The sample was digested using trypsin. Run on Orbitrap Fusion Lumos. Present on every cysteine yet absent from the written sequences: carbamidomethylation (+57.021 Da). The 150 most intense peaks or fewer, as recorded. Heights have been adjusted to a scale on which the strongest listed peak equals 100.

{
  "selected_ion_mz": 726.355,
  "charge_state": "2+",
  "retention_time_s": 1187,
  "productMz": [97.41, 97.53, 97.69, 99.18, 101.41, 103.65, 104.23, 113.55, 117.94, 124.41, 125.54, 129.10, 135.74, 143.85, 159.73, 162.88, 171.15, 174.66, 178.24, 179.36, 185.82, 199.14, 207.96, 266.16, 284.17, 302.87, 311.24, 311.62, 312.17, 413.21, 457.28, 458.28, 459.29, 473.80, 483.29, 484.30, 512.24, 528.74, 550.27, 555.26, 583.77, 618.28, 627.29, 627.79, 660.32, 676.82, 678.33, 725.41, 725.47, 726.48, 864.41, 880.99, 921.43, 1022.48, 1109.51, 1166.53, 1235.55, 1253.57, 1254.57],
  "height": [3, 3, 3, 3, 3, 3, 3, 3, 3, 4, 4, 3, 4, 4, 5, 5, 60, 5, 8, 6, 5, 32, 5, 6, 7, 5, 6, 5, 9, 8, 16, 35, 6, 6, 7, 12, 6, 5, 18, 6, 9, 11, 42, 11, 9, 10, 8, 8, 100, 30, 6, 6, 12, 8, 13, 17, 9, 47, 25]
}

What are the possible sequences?
VVSGSTGWQHEHK [very strong, 99%]

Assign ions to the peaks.
129.10: y1-H2O, 171.15: a2, 199.14: b2, 266.16: y2-H2O, 284.17: y2, 413.21: y3, 550.27: y4, 555.26: y9 2+, 583.77: y10 2+, 618.28: y11-H2O 2+, 627.29: y11 2+, 627.79: y11 2+ isotope, 660.32: y5-H2O, 676.82: y12 2+, 678.33: y5, 864.41: y6, 921.43: y7, 1022.48: y8, 1109.51: y9, 1166.53: y10, 1235.55: y11-H2O, 1253.57: y11, 1254.57: y11 isotope

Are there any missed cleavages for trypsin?
No, none.

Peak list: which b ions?
b2.

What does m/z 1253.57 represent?
m/z 1253.57 is assigned as y11, that is, the last 11 residues (SGSTGWQHEHK), charge 1+.